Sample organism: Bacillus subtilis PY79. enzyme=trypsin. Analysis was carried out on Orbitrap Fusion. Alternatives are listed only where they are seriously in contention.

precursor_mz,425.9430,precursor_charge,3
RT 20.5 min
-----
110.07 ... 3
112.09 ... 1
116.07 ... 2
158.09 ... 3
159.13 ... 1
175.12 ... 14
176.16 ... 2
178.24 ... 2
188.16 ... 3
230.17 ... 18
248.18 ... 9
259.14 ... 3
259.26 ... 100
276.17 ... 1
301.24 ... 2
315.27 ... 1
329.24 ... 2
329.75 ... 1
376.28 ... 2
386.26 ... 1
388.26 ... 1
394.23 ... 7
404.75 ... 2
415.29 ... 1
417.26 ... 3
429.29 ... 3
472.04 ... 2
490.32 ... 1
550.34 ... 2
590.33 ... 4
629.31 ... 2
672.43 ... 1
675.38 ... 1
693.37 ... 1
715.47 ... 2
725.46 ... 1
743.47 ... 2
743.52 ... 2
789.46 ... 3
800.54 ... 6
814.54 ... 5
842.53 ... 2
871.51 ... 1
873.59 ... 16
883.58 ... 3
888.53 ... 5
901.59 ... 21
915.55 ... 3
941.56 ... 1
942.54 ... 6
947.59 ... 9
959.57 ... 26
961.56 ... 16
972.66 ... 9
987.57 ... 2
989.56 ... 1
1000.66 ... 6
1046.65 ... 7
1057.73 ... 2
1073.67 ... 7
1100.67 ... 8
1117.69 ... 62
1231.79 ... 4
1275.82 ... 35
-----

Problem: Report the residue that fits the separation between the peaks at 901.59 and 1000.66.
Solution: Spacing 99.07 -> valine (V), residue mass 99.07.

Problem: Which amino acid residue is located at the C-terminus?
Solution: It is arginine (R).

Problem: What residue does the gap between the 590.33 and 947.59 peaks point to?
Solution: The observed gap, 357.26, agrees with the residue mass of lysine (K) with a TMT 6/10/11-plex tag, 357.26.

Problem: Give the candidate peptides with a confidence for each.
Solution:
  (tmt)-VK(tmt)GGTVTR	very high

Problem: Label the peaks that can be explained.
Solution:
immonium R-NH3 112.09
y1-NH3 158.09
y1 175.12
intact tag 230.17
y2-NH3 259.14
y2 276.17
a1 301.24
b1 329.24
y6 590.33
b3 743.52
b4 800.54
a5 873.59
b5-H2O 883.58
b5 901.59
y7 947.59
a6 972.66
b6 1000.66
prec 1275.82